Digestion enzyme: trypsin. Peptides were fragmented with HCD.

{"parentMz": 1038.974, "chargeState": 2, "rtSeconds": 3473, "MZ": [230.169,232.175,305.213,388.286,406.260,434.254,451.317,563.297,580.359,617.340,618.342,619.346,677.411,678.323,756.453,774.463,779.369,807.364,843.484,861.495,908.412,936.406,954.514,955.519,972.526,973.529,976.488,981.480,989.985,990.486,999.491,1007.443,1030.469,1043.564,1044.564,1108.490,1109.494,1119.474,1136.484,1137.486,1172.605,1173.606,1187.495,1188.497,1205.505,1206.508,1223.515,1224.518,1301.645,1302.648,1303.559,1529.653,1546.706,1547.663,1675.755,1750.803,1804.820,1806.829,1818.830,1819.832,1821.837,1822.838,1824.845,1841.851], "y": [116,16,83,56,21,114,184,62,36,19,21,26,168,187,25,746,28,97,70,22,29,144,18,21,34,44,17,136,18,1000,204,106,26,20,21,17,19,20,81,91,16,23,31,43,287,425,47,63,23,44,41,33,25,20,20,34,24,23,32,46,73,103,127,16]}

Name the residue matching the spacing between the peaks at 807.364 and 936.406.
The two peaks differ by 129.042; this matches glutamate (E), residue mass 129.043.

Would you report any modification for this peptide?
Yes - a TMTpro tag on the N-terminus, phosphorylation on S8 and a TMTpro tag on K12.

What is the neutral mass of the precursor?
It is 2075.933 Da, since (m/z − 1.00728) × 2 gives that value.

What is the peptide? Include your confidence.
{"(tmtpro)-EEDEEAES(ph)PPEK(tmtpro)": 0.99}

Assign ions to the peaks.
774.463 is y4 | 1206.508 is b8-H3PO4 M+1 | 1205.505 is b8-H3PO4 | 678.323 is b3 | 451.317 is y1 | 677.411 is y3 | 936.406 is b5 | 434.254 is b1 | 1007.443 is b6 | 807.364 is b4 | 1137.486 is b7 M+1 | 305.213 is whole tag | 1136.484 is b7 | 843.484 is y5-H3PO4 | 563.297 is b2 | 580.359 is y2 | 972.526 is y6-H3PO4 | 908.412 is a5 | 779.369 is a4 | 1030.469 is parent-NH3^2 | 756.453 is y4-H2O | 1301.645 is y9-H3PO4 | 1044.564 is y7-H3PO4 M+1 | 406.260 is a1 | 1043.564 is y7-H3PO4 | 1109.494 is a7 M+1 | 989.985 is parent-H3PO4^2 | 1108.490 is a7 | 1172.605 is y8-H3PO4

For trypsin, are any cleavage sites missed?
No missed sites.

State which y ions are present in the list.
y1, y2, y3 and y4.